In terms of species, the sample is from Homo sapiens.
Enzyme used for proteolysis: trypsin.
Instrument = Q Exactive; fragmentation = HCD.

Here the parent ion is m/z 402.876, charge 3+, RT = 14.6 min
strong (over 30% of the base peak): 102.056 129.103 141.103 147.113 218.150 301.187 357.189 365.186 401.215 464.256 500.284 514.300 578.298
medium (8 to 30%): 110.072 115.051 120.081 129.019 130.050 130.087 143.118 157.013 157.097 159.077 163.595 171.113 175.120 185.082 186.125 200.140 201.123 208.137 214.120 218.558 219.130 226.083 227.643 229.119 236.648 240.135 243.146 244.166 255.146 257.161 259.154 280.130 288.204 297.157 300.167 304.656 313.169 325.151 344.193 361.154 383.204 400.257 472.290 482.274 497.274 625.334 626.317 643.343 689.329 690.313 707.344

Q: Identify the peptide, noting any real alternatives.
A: K[GG]TGVENVM[Oxidation]AK
Estimated probability: 0.99

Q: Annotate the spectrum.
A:
* 147.113 = y1+
* 218.150 = y2+
* 365.186 = y3+
* 464.256 = y4+
* 578.298 = y5+
* 707.344 = y6+
* 344.193 = b2+
* 401.215 = b3+
* 500.284 = b4+
* 129.103 = y1-H2O+
* 130.087 = y1-NH3+
* 200.140 = y2-H2O+
* 201.123 = y2-NH3+
* 301.187 = y3-CH4SO+
* 400.257 = y4-CH4SO+
* 514.300 = y5-CH4SO+
* 643.343 = y6-CH4SO+
* 689.329 = y6-H2O+
* 690.313 = y6-NH3+
* 163.595 = b2-H2O++
* 383.204 = b3-H2O+
* 482.274 = b4-H2O+
* 472.290 = a4+
* 361.154 = internal-NVM[Oxidation]
* 102.056 = imm E

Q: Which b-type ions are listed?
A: b2, b3 and b4.

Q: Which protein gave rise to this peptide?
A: Interleukin-1 receptor-associated kinase-like 2 (IRAK2, O43187), residues 443 to 452.

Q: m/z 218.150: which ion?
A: The signal at m/z 218.150 corresponds to y2+, namely the last 2 residues (AK), charge 1+.

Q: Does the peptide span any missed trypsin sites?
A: Count: 0.